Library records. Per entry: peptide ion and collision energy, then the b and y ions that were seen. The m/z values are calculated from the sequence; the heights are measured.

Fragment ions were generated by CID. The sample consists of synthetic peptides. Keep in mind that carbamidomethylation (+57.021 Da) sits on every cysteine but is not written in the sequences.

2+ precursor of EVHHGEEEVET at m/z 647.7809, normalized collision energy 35
* 1175.496;10 <b(10)>
* 1046.454;200 <b(9)>
* 947.385;70 <b(8)>
* 929.385;40 <y(8)>
* 818.343;30 <b(7)>
* 689.300;10 <b(6)>
* 588.252;1000 <b(10)++>
* 533.725;10 <y(9)++>
* 523.731;170 <b(9)++>
* 474.196;60 <b(8)++>
* 465.196;40 <y(8)++>
* 249.108;20 <y(2)>
* 229.118;10 <b(2)>

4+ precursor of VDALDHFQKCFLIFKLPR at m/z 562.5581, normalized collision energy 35
* 1361.631;10 <b(11)>
* 1193.686;10 <y(9)>
* 1033.656;30 <y(8)>
* 926.437;40 <b(8)>
* 925.001;20 <y(14)++>
* 886.587;60 <y(7)>
* 867.937;100 <b(14)++>
* 798.378;10 <b(7)>
* 794.403;420 <b(13)++>
* 773.503;310 <y(6)>
* 737.861;710 <b(12)++>
* 725.424;20 <y(11)++>
* 716.719;80 <y(17)+++>
* 681.319;520 <b(11)++>
* 678.377;40 <y(16)+++>
* 661.394;920 <y(10)++>
* 660.419;1000 <y(5)>
* 659.354;160 <b(16)+++>
* 654.698;70 <y(15)+++>
* 651.310;60 <b(6)>
* 617.003;40 <y(14)+++>
* 607.785;230 <b(10)++>
* 597.347;360 <y(9)++>
* 578.961;30 <b(14)+++>
* 532.974;20 <y(12)+++>
* 529.938;50 <b(13)+++>
* 527.769;90 <b(9)++>
* 517.331;40 <y(8)++>
* 514.251;210 <b(5)>
* 513.351;570 <y(4)>
* 492.243;20 <b(12)+++>
* 483.951;20 <y(11)+++>
* 463.722;110 <b(8)++>
* 454.548;30 <b(11)+++>
* 443.797;70 <y(7)++>
* 441.265;40 <y(10)+++>
* 405.526;30 <b(10)+++>
* 399.693;20 <b(7)++>
* 399.224;30 <b(4)>
* 387.255;220 <y(6)++>
* 385.256;570 <y(3)>
* 352.182;10 <b(9)+++>
* 345.223;10 <y(8)+++>
* 330.713;340 <y(5)++>
* 326.158;60 <b(6)++>
* 286.140;20 <b(3)>
* 272.172;170 <y(2)>
* 257.179;40 <y(4)++>
* 215.103;20 <b(2)>
* 175.119;40 <y(1)>

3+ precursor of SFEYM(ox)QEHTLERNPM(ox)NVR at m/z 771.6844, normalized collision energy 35
* 1411.583;50 <b(11)>
* 1282.541;40 <b(10)>
* 1169.457;30 <b(9)>
* 1113.507;20 <y(17)++>
* 1069.967;110 <b(17)++>
* 1068.409;100 <b(8)>
* 1039.973;1000 <y(16)++>
* 1031.505;180 <y(8)>
* 1020.433;20 <b(16)++>
* 975.451;990 <y(15)++>
* 963.411;30 <b(15)++>
* 931.350;50 <b(7)>
* 902.463;70 <y(7)>
* 893.920;720 <y(14)++>
* 889.894;30 <b(14)++>
* 841.367;120 <b(13)++>
* 820.402;540 <y(13)++>
* 802.308;40 <b(6)>
* 784.346;30 <b(12)++>
* 756.373;380 <y(12)++>
* 746.361;130 <y(6)>
* 706.295;40 <b(11)++>
* 691.852;490 <y(11)++>
* 674.249;50 <b(5)>
* 632.318;80 <y(5)>
* 623.322;230 <y(10)++>
* 585.232;40 <b(9)++>
* 572.798;130 <y(9)++>
* 535.266;20 <y(4)>
* 534.708;20 <b(8)++>
* 527.214;70 <b(4)>
* 516.256;70 <y(8)++>
* 451.735;80 <y(7)++>
* 388.230;20 <y(3)>
* 364.150;120 <b(3)>
* 316.663;20 <y(5)++>
* 235.108;80 <b(2)>

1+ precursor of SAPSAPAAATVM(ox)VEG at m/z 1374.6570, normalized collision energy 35
* 1299.625;230 <b(14)>
* 1216.588;1000 <y(13)>
* 1170.582;290 <b(13)>
* 1071.514;80 <b(12)>
* 1032.503;110 <y(11)>
* 961.466;410 <y(10)>
* 924.479;120 <b(11)>
* 825.410;30 <b(10)>
* 793.376;30 <y(8)>
* 724.362;40 <b(9)>
* 722.339;40 <y(7)>
* 651.302;40 <y(6)>
* 582.288;20 <b(7)>
* 550.254;10 <y(5)>
* 511.251;20 <b(6)>

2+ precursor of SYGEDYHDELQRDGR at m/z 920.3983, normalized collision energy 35
* 1665.678;20 <b(14)>
* 1608.656;700 <b(13)>
* 1493.629;30 <b(12)>
* 1337.528;20 <b(11)>
* 1209.469;30 <b(10)>
* 1125.540;20 <y(9)>
* 1096.385;70 <b(9)>
* 988.481;40 <y(8)>
* 967.343;540 <b(8)>
* 876.882;180 <y(14)++>
* 873.454;510 <y(7)>
* 852.316;80 <b(7)>
* 833.342;50 <b(14)++>
* 804.832;30 <b(13)++>
* 795.351;130 <y(13)++>
* 766.840;40 <y(12)++>
* 744.411;70 <y(6)>
* 715.257;30 <b(6)>
* 702.319;140 <y(11)++>
* 669.268;100 <b(11)++>
* 644.805;1000 <y(10)++>
* 631.327;20 <y(5)>
* 605.238;10 <b(10)++>
* 563.273;50 <y(9)++>
* 552.194;10 <b(5)>
* 494.744;10 <y(8)++>
* 437.167;40 <b(4)>
* 347.167;50 <y(3)>

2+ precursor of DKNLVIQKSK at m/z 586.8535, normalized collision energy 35
* 1026.594;95 <b(9)>
* 939.562;95 <b(8)>
* 929.578;333 <y(8)>
* 815.535;286 <y(7)>
* 702.451;333 <y(6)>
* 683.409;95 <b(6)>
* 603.382;286 <y(5)>
* 570.325;333 <b(5)>
* 529.340;1000 <y(9)++>
* 513.801;95 <b(9)++>
* 490.298;95 <y(4)>
* 471.256;95 <b(4)>
* 465.293;95 <y(8)++>
* 362.240;48 <y(3)>
* 358.172;143 <b(3)>
* 342.208;95 <b(6)++>
* 244.129;95 <b(2)>
* 234.145;48 <y(2)>

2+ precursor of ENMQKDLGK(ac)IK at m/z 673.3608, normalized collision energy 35
* 1216.672;60 <y(10)>
* 1199.609;180 <b(10)>
* 1102.629;220 <y(9)>
* 1086.525;190 <b(9)>
* 971.588;200 <y(8)>
* 916.419;30 <b(8)>
* 859.398;110 <b(7)>
* 843.530;560 <y(7)>
* 746.314;390 <b(6)>
* 715.435;770 <y(6)>
* 631.287;90 <b(5)>
* 608.840;660 <y(10)++>
* 600.408;870 <y(5)>
* 551.818;1000 <y(9)++>
* 543.766;90 <b(9)++>
* 503.192;90 <b(4)>
* 487.324;380 <y(4)>
* 486.298;70 <y(8)++>
* 430.302;80 <y(3)>
* 422.269;30 <y(7)++>
* 375.133;40 <b(3)>
* 358.221;30 <y(6)++>
* 300.708;20 <y(5)++>
* 260.197;240 <y(2)>
* 244.093;140 <b(2)>

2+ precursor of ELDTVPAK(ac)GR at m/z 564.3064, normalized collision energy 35
* 896.472;10 <b(8)>
* 885.479;60 <y(8)>
* 770.452;30 <y(7)>
* 669.404;60 <y(6)>
* 570.336;1000 <y(5)>
* 558.277;60 <b(5)>
* 473.283;10 <y(4)>
* 459.209;20 <b(4)>
* 443.243;20 <y(8)++>
* 358.161;40 <b(3)>
* 243.134;10 <b(2)>
* 232.140;30 <y(2)>

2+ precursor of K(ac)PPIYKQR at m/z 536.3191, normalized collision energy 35
* 901.525;90 <y(7)>
* 897.519;40 <b(7)>
* 804.473;1000 <y(6)>
* 769.461;30 <b(6)>
* 707.420;80 <y(5)>
* 641.366;60 <b(5)>
* 594.336;310 <y(4)>
* 478.302;130 <b(4)>
* 451.266;920 <y(7)++>
* 449.263;10 <b(7)++>
* 431.272;80 <y(3)>
* 402.740;560 <y(6)++>
* 385.234;10 <b(6)++>
* 365.218;30 <b(3)>
* 354.214;20 <y(5)++>
* 303.178;50 <y(2)>
* 268.166;130 <b(2)>
* 239.655;240 <b(4)++>
* 175.119;40 <y(1)>